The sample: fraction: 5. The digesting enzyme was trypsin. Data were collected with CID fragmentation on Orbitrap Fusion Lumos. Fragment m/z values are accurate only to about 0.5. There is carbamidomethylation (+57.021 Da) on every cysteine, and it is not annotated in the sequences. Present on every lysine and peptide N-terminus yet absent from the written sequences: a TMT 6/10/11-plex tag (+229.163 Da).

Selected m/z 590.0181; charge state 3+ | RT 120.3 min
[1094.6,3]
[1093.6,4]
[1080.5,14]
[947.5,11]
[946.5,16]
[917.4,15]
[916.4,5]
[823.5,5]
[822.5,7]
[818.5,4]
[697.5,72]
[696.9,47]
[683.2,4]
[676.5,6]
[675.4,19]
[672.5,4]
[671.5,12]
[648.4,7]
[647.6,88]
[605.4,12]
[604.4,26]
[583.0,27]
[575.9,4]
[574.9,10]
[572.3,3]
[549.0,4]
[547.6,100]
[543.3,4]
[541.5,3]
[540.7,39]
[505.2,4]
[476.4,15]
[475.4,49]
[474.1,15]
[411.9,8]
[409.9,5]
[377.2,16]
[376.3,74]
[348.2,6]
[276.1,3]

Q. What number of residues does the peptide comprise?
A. 11 residues in total.

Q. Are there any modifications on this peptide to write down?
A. No, nothing to report.

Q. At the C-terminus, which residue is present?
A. K = lysine.

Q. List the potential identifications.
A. SILQFQFAEVK (very high, 99%)

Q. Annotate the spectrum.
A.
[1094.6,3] b7+i
[1093.6,4] b7
[1080.5,14] none
[947.5,11] b6+i
[946.5,16] b6
[917.4,15] none
[916.4,5] none
[823.5,5] none
[822.5,7] y5
[818.5,4] b5
[697.5,72] none
[696.9,47] b10(2+)
[683.2,4] none
[676.5,6] y4+i
[675.4,19] y4
[672.5,4] b4+i
[671.5,12] b4
[648.4,7] none
[647.6,88] b9(2+)
[605.4,12] y3+i
[604.4,26] y3
[583.0,27] b8(2+)
[575.9,4] none
[574.9,10] none
[572.3,3] none
[549.0,4] none
[547.6,100] b7(2+)
[543.3,4] b3
[541.5,3] none
[540.7,39] none
[505.2,4] none
[476.4,15] y2+i
[475.4,49] y2
[474.1,15] b6(2+)
[411.9,8] y5(2+)
[409.9,5] b5(2+)
[377.2,16] y1+i
[376.3,74] y1
[348.2,6] none
[276.1,3] none